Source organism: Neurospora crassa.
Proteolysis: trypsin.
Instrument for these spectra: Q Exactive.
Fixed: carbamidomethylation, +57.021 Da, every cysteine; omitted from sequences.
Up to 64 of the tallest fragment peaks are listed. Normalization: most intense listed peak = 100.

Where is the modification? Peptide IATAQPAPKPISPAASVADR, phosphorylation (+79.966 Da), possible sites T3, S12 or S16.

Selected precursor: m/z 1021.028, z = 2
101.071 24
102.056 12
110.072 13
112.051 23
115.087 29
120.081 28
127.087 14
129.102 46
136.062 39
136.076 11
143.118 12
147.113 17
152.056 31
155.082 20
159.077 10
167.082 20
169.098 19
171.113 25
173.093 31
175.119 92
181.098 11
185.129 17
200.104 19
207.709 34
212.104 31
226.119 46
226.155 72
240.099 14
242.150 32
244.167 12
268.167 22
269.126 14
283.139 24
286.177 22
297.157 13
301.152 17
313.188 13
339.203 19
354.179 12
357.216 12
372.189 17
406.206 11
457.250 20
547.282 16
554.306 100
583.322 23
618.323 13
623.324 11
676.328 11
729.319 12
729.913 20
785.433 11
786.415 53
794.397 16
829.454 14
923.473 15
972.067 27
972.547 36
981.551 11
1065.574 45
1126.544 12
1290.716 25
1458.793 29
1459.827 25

The site is S12, that is, IATAQPAPKPIS[+79.9663]PAASVADR. Putting the modification on S12 matches y_5 at 547.282, y_6 at 618.323 and y_8 at 786.415; putting it on S16 does not. Evidence: b_3 at 286.177 and b_4 at 357.216. Fits S12. Does not fit T3.

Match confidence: 0.99
Assigned peaks:
101.07	imm Q
175.12	y_1
185.13	b_2
268.17	b_3-H2O
283.14	internal-TAQ-H2O
286.18	b_3
297.16	internal-AQP
301.15	internal-TAQ
339.20	b_4-H2O
357.22	b_4
372.19	internal-ATAQ
547.28	y_5
618.32	y_6
729.91	y_15-H3PO4++
786.42	y_8
829.45	y_17-H3PO4++
1065.57	y_11-H3PO4
1290.72	y_13-H3PO4
1458.79	y_15-H3PO4